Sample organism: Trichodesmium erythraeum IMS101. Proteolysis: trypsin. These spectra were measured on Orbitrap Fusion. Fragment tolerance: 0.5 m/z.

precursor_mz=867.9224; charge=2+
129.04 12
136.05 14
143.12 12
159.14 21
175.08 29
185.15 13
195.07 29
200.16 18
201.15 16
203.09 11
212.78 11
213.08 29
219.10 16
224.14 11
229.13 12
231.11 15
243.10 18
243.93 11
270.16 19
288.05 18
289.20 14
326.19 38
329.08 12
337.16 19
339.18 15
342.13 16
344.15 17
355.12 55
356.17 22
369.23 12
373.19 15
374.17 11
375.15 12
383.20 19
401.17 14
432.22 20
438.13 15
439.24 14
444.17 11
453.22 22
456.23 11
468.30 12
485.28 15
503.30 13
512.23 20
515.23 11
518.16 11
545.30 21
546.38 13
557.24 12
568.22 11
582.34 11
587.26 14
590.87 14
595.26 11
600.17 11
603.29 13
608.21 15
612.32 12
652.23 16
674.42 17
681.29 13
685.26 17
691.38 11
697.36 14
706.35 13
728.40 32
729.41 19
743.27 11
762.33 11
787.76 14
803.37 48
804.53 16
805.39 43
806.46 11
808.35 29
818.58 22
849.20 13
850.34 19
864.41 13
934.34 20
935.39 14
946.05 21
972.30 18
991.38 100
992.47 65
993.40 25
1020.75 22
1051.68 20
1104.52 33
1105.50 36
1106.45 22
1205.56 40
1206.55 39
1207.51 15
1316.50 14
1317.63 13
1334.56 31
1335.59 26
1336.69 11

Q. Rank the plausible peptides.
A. ETGIETIGEMELAWR
Confidence: 99%
Close rivals: n/a

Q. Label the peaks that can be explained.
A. 175.08 is y1, 432.22 is y3, 545.30 is y4, 674.42 is y5, 805.39 is y6, 934.34 is y7, 991.38 is y8, 1104.52 is y9, 1205.56 is y10, 1334.56 is y11, 803.37 is y14^2, 231.11 is b2, 288.05 is b3, 401.17 is b4, 344.15 is y2-NH3, 213.08 is b2-H2O, 270.16 is b3-H2O, 383.20 is b4-H2O, 512.23 is b5-H2O, 203.09 is a2, 373.19 is a4, 603.29 is a6 or y10^2, 159.14 is immonium W, 806.46 is y6 isotope, 935.39 is y7 isotope, 992.47 is y8 isotope, 1335.59 is y11 isotope

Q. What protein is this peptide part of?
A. UDP-N-acetylmuramoylalanine--D-glutamate ligase (murD, Q10WA5), residues 85 to 99.

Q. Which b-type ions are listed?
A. b2, b3 and b4.

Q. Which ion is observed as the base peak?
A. It is y8 at m/z 991.38: the last 8 residues (GEMELAWR), charge 1+.